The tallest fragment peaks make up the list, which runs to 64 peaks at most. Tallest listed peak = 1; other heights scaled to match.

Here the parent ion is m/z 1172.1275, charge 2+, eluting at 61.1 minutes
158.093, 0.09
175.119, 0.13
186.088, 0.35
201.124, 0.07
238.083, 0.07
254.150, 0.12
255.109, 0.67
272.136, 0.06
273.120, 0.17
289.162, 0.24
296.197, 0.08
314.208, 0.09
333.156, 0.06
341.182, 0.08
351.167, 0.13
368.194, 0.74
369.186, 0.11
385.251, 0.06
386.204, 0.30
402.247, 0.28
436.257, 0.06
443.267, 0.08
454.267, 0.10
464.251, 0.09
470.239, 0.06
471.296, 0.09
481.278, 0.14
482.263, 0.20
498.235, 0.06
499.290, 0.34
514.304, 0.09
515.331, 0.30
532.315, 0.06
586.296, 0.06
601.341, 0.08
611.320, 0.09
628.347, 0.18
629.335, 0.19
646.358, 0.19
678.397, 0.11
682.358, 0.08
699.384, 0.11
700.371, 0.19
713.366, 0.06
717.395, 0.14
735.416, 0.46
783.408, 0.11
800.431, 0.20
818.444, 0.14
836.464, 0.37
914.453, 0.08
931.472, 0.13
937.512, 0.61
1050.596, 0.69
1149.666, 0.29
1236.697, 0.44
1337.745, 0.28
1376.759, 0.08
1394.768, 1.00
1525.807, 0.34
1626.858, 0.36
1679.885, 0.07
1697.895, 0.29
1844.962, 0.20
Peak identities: 1394.768 y13+, 368.194 b4-H2O+, 1050.596 y9+, 255.109 b3-H2O+, 937.512 y8+, 735.416 y6+, 1236.697 y11+, 836.464 y7+, 1626.858 y15+, 186.088 b2+, 499.290 b5+, 1525.807 y14+, 386.204 b4+, 515.331 y4+, 1697.895 y16+, 1149.666 y10+, 402.247 y3+, 1337.745 y12+, 289.162 y2+, 800.431 b8-H2O+, 1844.962 y17+, 482.263 b5-NH3+, 700.371 b7-NH3+, 646.358 b6+, 629.335 b6-NH3+, 628.347 b6-H2O+, 273.120 b3+, 717.395 b7+, 818.444 b8+, 481.278 b5-H2O+, 175.119 y1+, 931.472 b9-H2O+, 678.397 y5+, 699.384 b7-H2O+, 158.093 a2+, 471.296 a5+, 314.208 internal-SLL, 296.197 internal-SLL-H2O, 1376.759 y13-H2O+, 201.124 internal-SL, 1679.885 y16-H2O+, 272.136 y2-NH3+
Peptide: NASLLFATMGTSVLTTGYLLNR (99%)
Mods: none
Precursor error: +4.3 ppm
Bonds covered: 20 of 21
Protein: Creatine kinase S-type, mitochondrial (CKMT2, P17540)
Position in protein: 13-34
Organism: Homo sapiens

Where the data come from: Organism(s): Homo sapiens. enzyme=trypsin. Fragment ions were generated by HCD.